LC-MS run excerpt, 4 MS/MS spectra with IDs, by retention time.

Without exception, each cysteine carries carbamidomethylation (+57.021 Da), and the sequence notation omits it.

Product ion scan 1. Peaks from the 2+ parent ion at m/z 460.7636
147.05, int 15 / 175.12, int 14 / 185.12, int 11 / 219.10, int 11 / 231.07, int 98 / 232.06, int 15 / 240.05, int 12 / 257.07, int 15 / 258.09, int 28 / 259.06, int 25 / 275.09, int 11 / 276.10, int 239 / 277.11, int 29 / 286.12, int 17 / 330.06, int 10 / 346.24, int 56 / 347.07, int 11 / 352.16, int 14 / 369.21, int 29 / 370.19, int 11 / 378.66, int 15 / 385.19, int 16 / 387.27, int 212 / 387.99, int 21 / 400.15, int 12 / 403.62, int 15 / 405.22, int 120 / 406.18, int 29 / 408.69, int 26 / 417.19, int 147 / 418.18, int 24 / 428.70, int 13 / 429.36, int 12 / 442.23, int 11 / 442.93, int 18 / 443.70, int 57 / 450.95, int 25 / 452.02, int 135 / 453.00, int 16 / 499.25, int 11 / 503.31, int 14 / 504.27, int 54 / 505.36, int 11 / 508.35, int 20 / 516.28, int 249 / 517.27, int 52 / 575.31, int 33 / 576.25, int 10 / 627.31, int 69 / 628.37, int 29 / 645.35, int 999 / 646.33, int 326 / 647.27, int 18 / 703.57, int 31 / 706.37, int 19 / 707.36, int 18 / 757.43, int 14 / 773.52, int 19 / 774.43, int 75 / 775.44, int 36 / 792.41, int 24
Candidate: FKEVAAQK
P(correct): 0.99
Alternative assignments: none in contention
Calculated mass: 919.5127 Da
Protein's organism: Thermaerobacillus caldiproteolyticus
Assigned peaks:
147.05, int 15 [unassigned] / 175.12, int 14 [unassigned] / 185.12, int 11 [unassigned] / 219.10, int 11 [unassigned] / 231.07, int 98 [unassigned] / 232.06, int 15 [unassigned] / 240.05, int 12 [unassigned] / 257.07, int 15 [unassigned] / 258.09, int 28 [unassigned] / 259.06, int 25 [unassigned] / 275.09, int 11 [unassigned] / 276.10, int 239 [b2] / 277.11, int 29 [unassigned] / 286.12, int 17 [unassigned] / 330.06, int 10 [unassigned] / 346.24, int 56 [y3] / 347.07, int 11 [unassigned] / 352.16, int 14 [unassigned] / 369.21, int 29 [unassigned] / 370.19, int 11 [unassigned] / 378.66, int 15 [unassigned] / 385.19, int 16 [unassigned] / 387.27, int 212 [b3-H2O or y7^2+] / 387.99, int 21 [unassigned] / 400.15, int 12 [unassigned] / 403.62, int 15 [unassigned] / 405.22, int 120 [b3] / 406.18, int 29 [b3 isotope] / 408.69, int 26 [unassigned] / 417.19, int 147 [y4] / 418.18, int 24 [y4 isotope] / 428.70, int 13 [unassigned] / 429.36, int 12 [unassigned] / 442.23, int 11 [unassigned] / 442.93, int 18 [unassigned] / 443.70, int 57 [unassigned] / 450.95, int 25 [unassigned] / 452.02, int 135 [prec-H2O^2+] / 453.00, int 16 [unassigned] / 499.25, int 11 [unassigned] / 503.31, int 14 [unassigned] / 504.27, int 54 [b4] / 505.36, int 11 [b4 isotope] / 508.35, int 20 [unassigned] / 516.28, int 249 [y5] / 517.27, int 52 [y5 isotope] / 575.31, int 33 [b5] / 576.25, int 10 [b5 isotope] / 627.31, int 69 [y6-H2O] / 628.37, int 29 [unassigned] / 645.35, int 999 [y6] / 646.33, int 326 [unassigned] / 647.27, int 18 [unassigned] / 703.57, int 31 [unassigned] / 706.37, int 19 [unassigned] / 707.36, int 18 [unassigned] / 757.43, int 14 [unassigned] / 773.52, int 19 [unassigned] / 774.43, int 75 [b7] / 775.44, int 36 [b7 isotope] / 792.41, int 24 [unassigned]

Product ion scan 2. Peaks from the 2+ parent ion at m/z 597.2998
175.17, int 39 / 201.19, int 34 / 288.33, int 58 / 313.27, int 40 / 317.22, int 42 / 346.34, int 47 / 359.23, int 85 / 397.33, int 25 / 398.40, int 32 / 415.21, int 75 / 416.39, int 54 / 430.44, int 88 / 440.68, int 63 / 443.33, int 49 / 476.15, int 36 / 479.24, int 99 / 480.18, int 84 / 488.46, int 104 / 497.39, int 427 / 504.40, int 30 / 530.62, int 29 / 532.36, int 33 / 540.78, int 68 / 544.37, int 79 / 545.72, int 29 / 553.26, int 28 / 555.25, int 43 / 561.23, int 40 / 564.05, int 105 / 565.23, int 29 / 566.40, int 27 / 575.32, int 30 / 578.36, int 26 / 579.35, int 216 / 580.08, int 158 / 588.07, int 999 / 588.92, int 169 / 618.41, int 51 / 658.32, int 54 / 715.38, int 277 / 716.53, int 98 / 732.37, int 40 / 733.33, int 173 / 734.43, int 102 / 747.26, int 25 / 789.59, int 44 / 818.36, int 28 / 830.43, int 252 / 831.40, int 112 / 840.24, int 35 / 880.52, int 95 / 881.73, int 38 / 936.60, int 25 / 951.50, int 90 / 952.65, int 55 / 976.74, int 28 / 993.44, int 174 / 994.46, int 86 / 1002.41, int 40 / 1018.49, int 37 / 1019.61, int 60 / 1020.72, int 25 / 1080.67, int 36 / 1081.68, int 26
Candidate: LSYDGNNAAIR
P(correct): 0.99
Alternative assignments: none in contention
Calculated mass: 1192.5836 Da
Protein's organism: Thermaerobacillus caldiproteolyticus
Assigned peaks:
175.17, int 39 [y1] / 201.19, int 34 [b2] / 288.33, int 58 [y2] / 313.27, int 40 [unassigned] / 317.22, int 42 [unassigned] / 346.34, int 47 [b3-H2O] / 359.23, int 85 [y3] / 397.33, int 25 [unassigned] / 398.40, int 32 [unassigned] / 415.21, int 75 [unassigned] / 416.39, int 54 [unassigned] / 430.44, int 88 [y4] / 440.68, int 63 [unassigned] / 443.33, int 49 [unassigned] / 476.15, int 36 [unassigned] / 479.24, int 99 [b4] / 480.18, int 84 [unassigned] / 488.46, int 104 [y9-H2O^2+] / 497.39, int 427 [y9^2+] / 504.40, int 30 [unassigned] / 530.62, int 29 [unassigned] / 532.36, int 33 [unassigned] / 540.78, int 68 [y10^2+] / 544.37, int 79 [y5] / 545.72, int 29 [unassigned] / 553.26, int 28 [unassigned] / 555.25, int 43 [unassigned] / 561.23, int 40 [unassigned] / 564.05, int 105 [unassigned] / 565.23, int 29 [unassigned] / 566.40, int 27 [unassigned] / 575.32, int 30 [unassigned] / 578.36, int 26 [unassigned] / 579.35, int 216 [unassigned] / 580.08, int 158 [unassigned] / 588.07, int 999 [prec-H2O^2+] / 588.92, int 169 [unassigned] / 618.41, int 51 [unassigned] / 658.32, int 54 [y6] / 715.38, int 277 [y7] / 716.53, int 98 [y7 isotope] / 732.37, int 40 [unassigned] / 733.33, int 173 [unassigned] / 734.43, int 102 [unassigned] / 747.26, int 25 [b7-NH3] / 789.59, int 44 [unassigned] / 818.36, int 28 [b8-NH3] / 830.43, int 252 [y8] / 831.40, int 112 [y8 isotope] / 840.24, int 35 [unassigned] / 880.52, int 95 [unassigned] / 881.73, int 38 [unassigned] / 936.60, int 25 [unassigned] / 951.50, int 90 [unassigned] / 952.65, int 55 [unassigned] / 976.74, int 28 [unassigned] / 993.44, int 174 [y9] / 994.46, int 86 [y9 isotope] / 1002.41, int 40 [b10-NH3] / 1018.49, int 37 [unassigned] / 1019.61, int 60 [b10] / 1020.72, int 25 [b10 isotope] / 1080.67, int 36 [y10] / 1081.68, int 26 [y10 isotope]

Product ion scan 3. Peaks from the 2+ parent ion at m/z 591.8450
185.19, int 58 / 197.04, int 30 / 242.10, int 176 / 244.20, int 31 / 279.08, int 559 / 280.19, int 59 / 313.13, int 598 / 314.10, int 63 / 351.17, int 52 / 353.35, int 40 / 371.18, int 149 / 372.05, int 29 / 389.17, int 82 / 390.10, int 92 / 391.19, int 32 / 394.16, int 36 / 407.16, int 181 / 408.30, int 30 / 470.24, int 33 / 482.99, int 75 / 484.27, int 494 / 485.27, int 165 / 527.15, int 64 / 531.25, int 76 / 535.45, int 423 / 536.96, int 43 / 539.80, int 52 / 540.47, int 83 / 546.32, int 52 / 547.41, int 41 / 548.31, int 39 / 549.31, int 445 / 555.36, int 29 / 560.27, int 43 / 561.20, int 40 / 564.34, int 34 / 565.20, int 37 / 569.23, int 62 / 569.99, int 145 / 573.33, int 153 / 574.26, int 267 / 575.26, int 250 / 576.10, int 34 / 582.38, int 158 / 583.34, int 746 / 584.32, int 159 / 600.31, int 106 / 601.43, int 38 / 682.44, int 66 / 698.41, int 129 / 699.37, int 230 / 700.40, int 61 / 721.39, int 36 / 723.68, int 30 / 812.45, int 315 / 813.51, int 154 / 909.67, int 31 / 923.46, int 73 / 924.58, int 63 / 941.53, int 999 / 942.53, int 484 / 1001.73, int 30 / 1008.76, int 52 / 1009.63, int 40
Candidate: LKENDVPIVR
P(correct): 0.99
Alternative assignments: none in contention
Calculated mass: 1181.6768 Da
Protein's organism: Thermaerobacillus caldiproteolyticus
Assigned peaks:
185.19, int 58 [unassigned] / 197.04, int 30 [unassigned] / 242.10, int 176 [b2] / 244.20, int 31 [unassigned] / 279.08, int 559 [unassigned] / 280.19, int 59 [unassigned] / 313.13, int 598 [unassigned] / 314.10, int 63 [unassigned] / 351.17, int 52 [unassigned] / 353.35, int 40 [b3-H2O] / 371.18, int 149 [b3] / 372.05, int 29 [b3 isotope] / 389.17, int 82 [unassigned] / 390.10, int 92 [unassigned] / 391.19, int 32 [unassigned] / 394.16, int 36 [unassigned] / 407.16, int 181 [unassigned] / 408.30, int 30 [unassigned] / 470.24, int 33 [unassigned] / 482.99, int 75 [unassigned] / 484.27, int 494 [y4] / 485.27, int 165 [b4] / 527.15, int 64 [unassigned] / 531.25, int 76 [unassigned] / 535.45, int 423 [y9^2+] / 536.96, int 43 [unassigned] / 539.80, int 52 [unassigned] / 540.47, int 83 [unassigned] / 546.32, int 52 [unassigned] / 547.41, int 41 [unassigned] / 548.31, int 39 [unassigned] / 549.31, int 445 [unassigned] / 555.36, int 29 [unassigned] / 560.27, int 43 [unassigned] / 561.20, int 40 [unassigned] / 564.34, int 34 [unassigned] / 565.20, int 37 [unassigned] / 569.23, int 62 [unassigned] / 569.99, int 145 [unassigned] / 573.33, int 153 [unassigned] / 574.26, int 267 [unassigned] / 575.26, int 250 [unassigned] / 576.10, int 34 [unassigned] / 582.38, int 158 [unassigned] / 583.34, int 746 [y5] / 584.32, int 159 [y5 isotope] / 600.31, int 106 [b5] / 601.43, int 38 [b5 isotope] / 682.44, int 66 [unassigned] / 698.41, int 129 [y6] / 699.37, int 230 [b6] / 700.40, int 61 [b6 isotope] / 721.39, int 36 [unassigned] / 723.68, int 30 [unassigned] / 812.45, int 315 [y7] / 813.51, int 154 [y7 isotope] / 909.67, int 31 [unassigned] / 923.46, int 73 [y8-H2O] / 924.58, int 63 [unassigned] / 941.53, int 999 [y8] / 942.53, int 484 [y8 isotope] / 1001.73, int 30 [unassigned] / 1008.76, int 52 [unassigned] / 1009.63, int 40 [unassigned]

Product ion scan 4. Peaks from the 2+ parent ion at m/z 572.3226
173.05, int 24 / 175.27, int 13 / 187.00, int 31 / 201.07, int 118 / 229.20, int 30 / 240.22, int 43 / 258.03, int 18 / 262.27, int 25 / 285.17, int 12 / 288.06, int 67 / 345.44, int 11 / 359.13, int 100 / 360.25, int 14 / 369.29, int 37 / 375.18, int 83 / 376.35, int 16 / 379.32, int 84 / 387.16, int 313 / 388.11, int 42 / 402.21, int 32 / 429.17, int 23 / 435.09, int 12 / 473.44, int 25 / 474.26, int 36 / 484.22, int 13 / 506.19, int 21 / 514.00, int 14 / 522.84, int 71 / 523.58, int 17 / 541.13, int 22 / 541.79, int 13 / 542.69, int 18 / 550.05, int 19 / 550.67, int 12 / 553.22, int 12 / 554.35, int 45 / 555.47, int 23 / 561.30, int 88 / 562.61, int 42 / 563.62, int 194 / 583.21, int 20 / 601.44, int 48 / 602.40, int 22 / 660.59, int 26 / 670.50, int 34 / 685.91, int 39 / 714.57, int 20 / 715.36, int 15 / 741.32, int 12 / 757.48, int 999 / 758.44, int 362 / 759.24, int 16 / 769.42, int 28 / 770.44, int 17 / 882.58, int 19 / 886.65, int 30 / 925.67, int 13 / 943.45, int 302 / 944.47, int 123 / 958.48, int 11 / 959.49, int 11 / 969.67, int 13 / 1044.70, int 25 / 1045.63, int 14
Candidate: VTGEPVSVLSR
P(correct): 0.99
Alternative assignments: none in contention
Calculated mass: 1142.6295 Da
Protein's organism: Thermaerobacillus caldiproteolyticus
Assigned peaks:
173.05, int 24 [a2] / 175.27, int 13 [unassigned] / 187.00, int 31 [unassigned] / 201.07, int 118 [b2] / 229.20, int 30 [unassigned] / 240.22, int 43 [b3-H2O] / 258.03, int 18 [unassigned] / 262.27, int 25 [unassigned] / 285.17, int 12 [unassigned] / 288.06, int 67 [unassigned] / 345.44, int 11 [unassigned] / 359.13, int 100 [a4] / 360.25, int 14 [unassigned] / 369.29, int 37 [unassigned] / 375.18, int 83 [y3] / 376.35, int 16 [y3 isotope] / 379.32, int 84 [y7^2+] / 387.16, int 313 [b4] / 388.11, int 42 [b4 isotope] / 402.21, int 32 [unassigned] / 429.17, int 23 [unassigned] / 435.09, int 12 [unassigned] / 473.44, int 25 [unassigned] / 474.26, int 36 [y4] / 484.22, int 13 [b5] / 506.19, int 21 [unassigned] / 514.00, int 14 [unassigned] / 522.84, int 71 [y10^2+] / 523.58, int 17 [unassigned] / 541.13, int 22 [unassigned] / 541.79, int 13 [unassigned] / 542.69, int 18 [unassigned] / 550.05, int 19 [unassigned] / 550.67, int 12 [unassigned] / 553.22, int 12 [unassigned] / 554.35, int 45 [unassigned] / 555.47, int 23 [unassigned] / 561.30, int 88 [y5] / 562.61, int 42 [unassigned] / 563.62, int 194 [prec-H2O^2+] / 583.21, int 20 [b6] / 601.44, int 48 [unassigned] / 602.40, int 22 [unassigned] / 660.59, int 26 [unassigned] / 670.50, int 34 [unassigned] / 685.91, int 39 [unassigned] / 714.57, int 20 [unassigned] / 715.36, int 15 [unassigned] / 741.32, int 12 [unassigned] / 757.48, int 999 [y7] / 758.44, int 362 [y7 isotope] / 759.24, int 16 [unassigned] / 769.42, int 28 [b8] / 770.44, int 17 [b8 isotope] / 882.58, int 19 [unassigned] / 886.65, int 30 [unassigned] / 925.67, int 13 [unassigned] / 943.45, int 302 [y9] / 944.47, int 123 [y9 isotope] / 958.48, int 11 [unassigned] / 959.49, int 11 [unassigned] / 969.67, int 13 [unassigned] / 1044.70, int 25 [unassigned] / 1045.63, int 14 [unassigned]

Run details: Source organism: Thermaerobacillus caldiproteolyticus. The proteins were cleaved with trypsin. Instrument: LTQ Orbitrap Elite; fragmentation: CID. Fragment tolerance: 0.5 m/z.